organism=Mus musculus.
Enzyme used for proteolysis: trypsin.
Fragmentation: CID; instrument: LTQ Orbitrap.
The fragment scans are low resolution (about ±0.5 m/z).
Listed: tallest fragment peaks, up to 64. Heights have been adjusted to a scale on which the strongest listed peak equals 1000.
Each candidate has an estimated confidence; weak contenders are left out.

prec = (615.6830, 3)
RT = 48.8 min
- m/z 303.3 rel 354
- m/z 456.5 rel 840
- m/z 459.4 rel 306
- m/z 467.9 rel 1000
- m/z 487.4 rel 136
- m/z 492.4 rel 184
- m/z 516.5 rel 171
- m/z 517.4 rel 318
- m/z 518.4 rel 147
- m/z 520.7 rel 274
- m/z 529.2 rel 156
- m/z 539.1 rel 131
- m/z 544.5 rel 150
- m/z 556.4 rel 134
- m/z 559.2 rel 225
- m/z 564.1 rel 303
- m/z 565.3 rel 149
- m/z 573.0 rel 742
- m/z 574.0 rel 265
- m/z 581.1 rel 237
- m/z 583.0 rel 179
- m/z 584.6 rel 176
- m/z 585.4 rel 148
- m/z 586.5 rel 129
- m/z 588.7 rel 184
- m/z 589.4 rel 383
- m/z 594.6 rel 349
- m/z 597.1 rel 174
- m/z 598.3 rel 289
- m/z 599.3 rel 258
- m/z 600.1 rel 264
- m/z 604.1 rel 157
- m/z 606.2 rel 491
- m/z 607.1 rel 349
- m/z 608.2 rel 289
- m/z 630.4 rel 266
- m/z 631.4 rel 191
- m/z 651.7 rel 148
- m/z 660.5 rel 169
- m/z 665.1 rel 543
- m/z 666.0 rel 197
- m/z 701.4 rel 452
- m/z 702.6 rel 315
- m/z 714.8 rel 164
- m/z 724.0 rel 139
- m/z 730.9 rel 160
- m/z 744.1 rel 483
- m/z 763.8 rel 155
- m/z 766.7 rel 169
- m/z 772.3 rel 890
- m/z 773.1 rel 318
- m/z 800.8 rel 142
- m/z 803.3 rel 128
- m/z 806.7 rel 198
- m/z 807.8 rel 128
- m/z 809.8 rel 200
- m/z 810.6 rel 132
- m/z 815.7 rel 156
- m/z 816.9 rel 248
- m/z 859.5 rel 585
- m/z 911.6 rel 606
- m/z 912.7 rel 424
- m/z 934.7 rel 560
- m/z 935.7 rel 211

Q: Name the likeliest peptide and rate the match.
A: {"KVAAGHELQPLAIVDQR": 0.99}

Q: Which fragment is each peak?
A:
303.3,y2
456.5,y8++
467.9,b9++
516.5,b10++ or y14+++
517.4,y4
518.4,y4 isotope
520.7,y9++
573.0,b11++
630.4,y5
665.1,b13++
701.4,y6
714.8,b14++
772.3,b15++
809.8,y15++
911.6,y8
912.7,y8 isotope
934.7,b9
935.7,b9 isotope